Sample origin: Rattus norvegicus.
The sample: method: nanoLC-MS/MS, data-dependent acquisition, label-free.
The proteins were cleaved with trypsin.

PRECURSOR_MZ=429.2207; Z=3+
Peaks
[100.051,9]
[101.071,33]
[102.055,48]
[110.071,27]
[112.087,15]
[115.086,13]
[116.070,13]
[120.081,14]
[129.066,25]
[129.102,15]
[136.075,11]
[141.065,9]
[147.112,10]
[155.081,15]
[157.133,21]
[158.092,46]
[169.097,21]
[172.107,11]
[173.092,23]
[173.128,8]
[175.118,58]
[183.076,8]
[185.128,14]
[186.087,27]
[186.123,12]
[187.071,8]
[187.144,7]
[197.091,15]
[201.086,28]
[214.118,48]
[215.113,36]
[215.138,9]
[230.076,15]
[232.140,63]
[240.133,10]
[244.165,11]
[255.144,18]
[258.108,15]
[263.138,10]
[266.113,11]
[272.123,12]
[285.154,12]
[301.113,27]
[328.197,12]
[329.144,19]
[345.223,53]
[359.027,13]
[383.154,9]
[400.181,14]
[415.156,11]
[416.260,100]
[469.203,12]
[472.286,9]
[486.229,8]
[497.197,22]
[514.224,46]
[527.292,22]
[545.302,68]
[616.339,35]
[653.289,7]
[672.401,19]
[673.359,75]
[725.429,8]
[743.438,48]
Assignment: VNADNVGAEALGR, probability 0.99
Modifications: none
Molecular formula: C52H88N18O20
Precursor error: -1.5 ppm
Share of listed intensity explained: 76%
Backbone bonds with an ion: 11 of 12
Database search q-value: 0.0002
Protein: Hemoglobin subunit beta-2 (P11517)
Protein positions: 19-31
Neutral mass: 1284.640 Da
Order not shown by the fragments: V1-N2
Assignments: int(GA-CO) (101.071), immonium E (102.055), immonium R-NH3 (112.087), int(GA) (129.066), int(AL-CO) (157.133), y1-NH3 (158.092), int(AE-CO) (173.092), y1 (175.118), int(AE-H2O) (183.076), int(AL) (185.128), int(NA) (186.087), a2 (186.123), int(AD) (187.071), b2-NH3 (197.091), int(AE) (201.086), b2 (214.118), y2-NH3 (215.113), int(DN) (230.076), y2 (232.140), int(GAE) (258.108), int(AEA) (272.123), b3 (285.154), int(NAD) (301.113), y3-NH3 (328.197), int(DNV) (329.144), y3 (345.223), b4-NH3 (383.154), b4 (400.181), int(NADN) (415.156), y4 (416.260), a5 (486.229), b5-NH3 (497.197), b5 (514.224), y5-H2O (527.292), y5 (545.302), y6 (616.339), b7-NH3 (653.289), y7 (673.359)